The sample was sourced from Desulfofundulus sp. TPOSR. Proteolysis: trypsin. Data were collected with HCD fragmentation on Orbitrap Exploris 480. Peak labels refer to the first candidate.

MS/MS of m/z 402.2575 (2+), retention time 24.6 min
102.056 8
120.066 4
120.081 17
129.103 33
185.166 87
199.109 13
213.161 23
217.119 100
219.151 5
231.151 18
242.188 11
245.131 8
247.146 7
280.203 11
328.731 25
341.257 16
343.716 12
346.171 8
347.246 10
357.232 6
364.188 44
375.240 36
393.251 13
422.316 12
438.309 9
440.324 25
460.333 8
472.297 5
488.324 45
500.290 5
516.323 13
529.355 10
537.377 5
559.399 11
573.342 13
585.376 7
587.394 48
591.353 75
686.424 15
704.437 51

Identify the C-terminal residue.
Threonine, i.e. T.

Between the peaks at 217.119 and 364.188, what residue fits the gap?
The step is 147.069; phenylalanine (F) has residue mass 147.068 and matches it.

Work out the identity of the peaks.
y1-H2O+ at 102.056 | y1+ at 120.066 | imm F at 120.081 | a2+ at 185.166 | y2-H2O+ at 199.109 | b2+ at 213.161 | y2+ at 217.119 | internal-VF-CO at 219.151 | internal-LK at 242.188 | internal-FP at 245.131 | internal-VF at 247.146 | b3+ at 341.257 | y6-H2O++ at 343.716 | y3+ at 364.188 | internal-KVF at 375.240 | parent-H2O++ at 393.251 | b4-H2O+ at 422.316 | b4+ at 440.324 | internal-KVFP at 472.297 | internal-LKVF at 488.324 | a5+ at 559.399 | y5-H2O+ at 573.342 | b5+ at 587.394 | y5+ at 591.353 | y6-H2O+ at 686.424 | y6+ at 704.437

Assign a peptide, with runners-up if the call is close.
VLKVFPT (confidence 0.99)

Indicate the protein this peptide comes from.
Uncharacterized protein (SAMN02745219_03056, A0A1M6L4V5, Desulfofundulus thermosubterraneus), residues 48 to 54.

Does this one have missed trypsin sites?
Missed after K3; count 1.